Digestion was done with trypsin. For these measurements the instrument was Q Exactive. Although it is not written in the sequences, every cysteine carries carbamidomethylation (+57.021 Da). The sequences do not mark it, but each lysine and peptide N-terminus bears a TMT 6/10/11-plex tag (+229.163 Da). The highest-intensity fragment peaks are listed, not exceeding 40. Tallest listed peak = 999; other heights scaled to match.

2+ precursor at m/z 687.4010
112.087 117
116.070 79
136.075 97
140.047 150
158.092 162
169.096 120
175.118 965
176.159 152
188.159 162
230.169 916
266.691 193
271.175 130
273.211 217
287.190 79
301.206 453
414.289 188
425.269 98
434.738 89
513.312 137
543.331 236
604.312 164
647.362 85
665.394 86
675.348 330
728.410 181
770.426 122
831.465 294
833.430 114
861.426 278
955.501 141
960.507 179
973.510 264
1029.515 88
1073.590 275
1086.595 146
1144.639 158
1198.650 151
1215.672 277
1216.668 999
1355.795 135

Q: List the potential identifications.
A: ALEGQTGSLLR
How sure: confident, 99%
Lower-ranked matches: nothing close

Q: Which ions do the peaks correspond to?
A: y1 = 175.118 | y8 = 831.465 | y9 = 960.507 | y10 = 1073.590 | b1 = 301.206 | b2 = 414.289 | b3 = 543.331 | b5 = 728.410 | b8 = 973.510 | b9 = 1086.595 | y1-17 = 158.092 | y2-17 = 271.175 | b8-18 = 955.501 | a1 = 273.211 | Imm-R-17 = 112.087 | intact tag = 230.169

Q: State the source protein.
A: Uncharacterized protein (NEMVEDRAFT_v1g244962, A7SFR7), residues 199 to 209.

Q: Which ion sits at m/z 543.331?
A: m/z 543.331: b3, the first 3 residues (ALE), charge 1+.